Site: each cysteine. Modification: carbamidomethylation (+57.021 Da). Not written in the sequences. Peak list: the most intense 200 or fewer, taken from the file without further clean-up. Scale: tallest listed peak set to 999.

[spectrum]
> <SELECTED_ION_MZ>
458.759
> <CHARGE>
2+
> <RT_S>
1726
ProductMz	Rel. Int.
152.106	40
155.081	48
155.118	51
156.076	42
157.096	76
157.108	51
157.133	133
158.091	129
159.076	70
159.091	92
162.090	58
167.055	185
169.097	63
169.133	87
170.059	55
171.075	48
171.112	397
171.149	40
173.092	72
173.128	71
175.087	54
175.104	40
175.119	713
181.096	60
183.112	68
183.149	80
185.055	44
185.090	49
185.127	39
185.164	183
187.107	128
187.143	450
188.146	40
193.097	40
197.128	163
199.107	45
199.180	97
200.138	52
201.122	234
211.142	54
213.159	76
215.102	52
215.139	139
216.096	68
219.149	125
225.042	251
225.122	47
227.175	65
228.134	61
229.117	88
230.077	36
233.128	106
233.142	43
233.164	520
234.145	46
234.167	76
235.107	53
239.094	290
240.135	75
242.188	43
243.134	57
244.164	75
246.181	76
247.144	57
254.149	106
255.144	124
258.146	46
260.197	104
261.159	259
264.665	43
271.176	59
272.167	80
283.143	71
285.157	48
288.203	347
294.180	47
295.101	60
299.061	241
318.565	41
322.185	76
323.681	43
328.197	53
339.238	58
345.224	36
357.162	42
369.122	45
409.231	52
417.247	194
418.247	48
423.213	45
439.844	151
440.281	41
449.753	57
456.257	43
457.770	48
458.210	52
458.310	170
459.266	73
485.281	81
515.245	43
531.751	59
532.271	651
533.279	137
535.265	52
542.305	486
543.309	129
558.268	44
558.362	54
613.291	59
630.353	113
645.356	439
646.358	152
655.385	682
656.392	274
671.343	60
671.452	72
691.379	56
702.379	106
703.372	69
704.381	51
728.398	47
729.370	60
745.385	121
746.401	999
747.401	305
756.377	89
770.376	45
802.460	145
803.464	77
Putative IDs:
* GITLDELR (0.99)
Mods: none
Molecular formula: C39H69N11O14
Theoretical neutral mass: 915.5025 Da
Bond coverage: 6 of 7
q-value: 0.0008
Observed mass: 915.503 Da
Peak identities:
- y1-H2O, 157.108
- y1-NH3, 158.091
- b2, 171.112
- y1, 175.119
- a3, 244.164
- b3-H2O, 254.149
- y2-NH3, 271.176
- y2, 288.203
- y3, 417.247
- y3 13C, 418.247
- precursor-H2O^2+, 449.753
- y4-NH3, 515.245
- y4, 532.271
- y4 13C, 533.279
- y5, 645.356
- y5 13C, 646.358
- y6-H2O, 728.398
- y6-NH3, 729.370
- y6, 746.401
- y6 13C, 747.401

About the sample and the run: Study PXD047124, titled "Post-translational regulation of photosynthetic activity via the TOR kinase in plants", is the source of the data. Sample from Nicotiana benthamiana. The sample: material: leaf; treatment: biotin labelling; time: 30 min; extract: streptavidin enrichment of biotinylated proteins. The protein sample was treated with trypsin for digestion. MS2 spectra: HCD, acquired on Q Exactive.